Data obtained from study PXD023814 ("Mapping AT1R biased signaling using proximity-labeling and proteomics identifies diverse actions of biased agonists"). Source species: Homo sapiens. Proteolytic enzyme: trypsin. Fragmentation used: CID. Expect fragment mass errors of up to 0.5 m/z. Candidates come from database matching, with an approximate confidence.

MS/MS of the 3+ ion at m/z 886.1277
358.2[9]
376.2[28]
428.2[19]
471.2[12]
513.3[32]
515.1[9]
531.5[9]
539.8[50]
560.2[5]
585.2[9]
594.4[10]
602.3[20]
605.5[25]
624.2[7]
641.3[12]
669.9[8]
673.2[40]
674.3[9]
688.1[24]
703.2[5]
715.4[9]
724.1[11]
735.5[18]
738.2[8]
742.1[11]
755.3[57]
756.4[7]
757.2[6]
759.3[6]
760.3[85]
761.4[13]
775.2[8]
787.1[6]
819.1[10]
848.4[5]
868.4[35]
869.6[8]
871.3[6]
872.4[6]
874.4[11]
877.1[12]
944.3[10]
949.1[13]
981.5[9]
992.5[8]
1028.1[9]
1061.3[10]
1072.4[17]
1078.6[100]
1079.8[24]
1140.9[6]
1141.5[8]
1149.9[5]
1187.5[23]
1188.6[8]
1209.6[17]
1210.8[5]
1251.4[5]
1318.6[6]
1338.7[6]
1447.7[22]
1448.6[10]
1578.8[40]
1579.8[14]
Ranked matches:
  [TMT6plex]-QLMASPSQDMEMPLINQHK[TMT6plex] (99%)
Modifications: a TMT 6/10/11-plex tag on the N-terminus and a TMT 6/10/11-plex tag on K19 | Precursor mass error: +0.9 ppm | Precursor neutral mass: 2655.361 Da | Stretches of unproven order: P6-S7, Q8-D9
Matched peaks: 358.2 = b1+, 376.2 = y1+, 471.2 = b2+, 513.3 = y2+, 539.8 = y7++, 585.2 = b3-NH3+ or b9-H2O++, 594.4 = b9++, 602.3 = b3+, 605.5 = y8++, 624.2 = y3-NH3+, 641.3 = y3+, 669.9 = y9++, 673.2 = b4+, 674.3 = b4+ isotope, 715.4 = b11-H2O++, 724.1 = b11++, 735.5 = y10++, 755.3 = y4+, 756.4 = y4+ isotope, 760.3 = b5+, 761.4 = b5+ isotope, 868.4 = y5+, 869.6 = y5+ isotope, 944.3 = b7+, 949.1 = y14++, 981.5 = y6+, 992.5 = y15++, 1028.1 = y16++, 1072.4 = b8+ or b17++, 1078.6 = y7+, 1079.8 = y7+ isotope, 1149.9 = y18++, 1187.5 = b9+, 1188.6 = b9+ isotope, 1209.6 = y8+, 1210.8 = y8+ isotope, 1318.6 = b10+, 1338.7 = y9+, 1447.7 = b11+, 1448.6 = b11+ isotope, 1578.8 = b12+, 1579.8 = b12+ isotope